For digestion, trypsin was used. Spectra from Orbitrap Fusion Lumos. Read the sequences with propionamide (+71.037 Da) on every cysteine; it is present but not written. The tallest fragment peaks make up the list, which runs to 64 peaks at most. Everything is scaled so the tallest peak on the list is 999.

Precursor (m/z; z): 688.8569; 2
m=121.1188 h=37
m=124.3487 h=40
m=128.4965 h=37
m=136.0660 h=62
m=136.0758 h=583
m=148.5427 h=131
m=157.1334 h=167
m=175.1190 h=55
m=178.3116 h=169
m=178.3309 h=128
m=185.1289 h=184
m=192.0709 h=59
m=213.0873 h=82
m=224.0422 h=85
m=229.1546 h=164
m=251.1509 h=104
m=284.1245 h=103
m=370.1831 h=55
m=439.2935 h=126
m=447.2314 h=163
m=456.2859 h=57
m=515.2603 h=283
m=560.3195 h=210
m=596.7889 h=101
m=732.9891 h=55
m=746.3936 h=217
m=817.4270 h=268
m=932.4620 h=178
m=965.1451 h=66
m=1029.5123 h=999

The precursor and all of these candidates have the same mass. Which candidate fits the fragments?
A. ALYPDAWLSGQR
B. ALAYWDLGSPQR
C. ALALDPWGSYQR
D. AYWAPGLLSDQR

A = ALYPDAWLSGQR. Tally of matched b and y ions: 10 for A, 3 for B, 3 for C and 1 for D.

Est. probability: 0.99
Fragment matches: 175.12 (y1 +R); 447.23 (y4 +SGQ); 560.32 (y5 +L); 746.39 (y6 +W); 817.43 (y7 +A); 932.46 (y8 +D); 1029.51 (y9 +P); 515.26 (y9 2+); 596.79 (y10 2+ +Y); 185.13 (b2 +AL); 157.13 (a2); 213.09 (internal PD); 284.12 (internal PDA); 136.08 (imm. Y)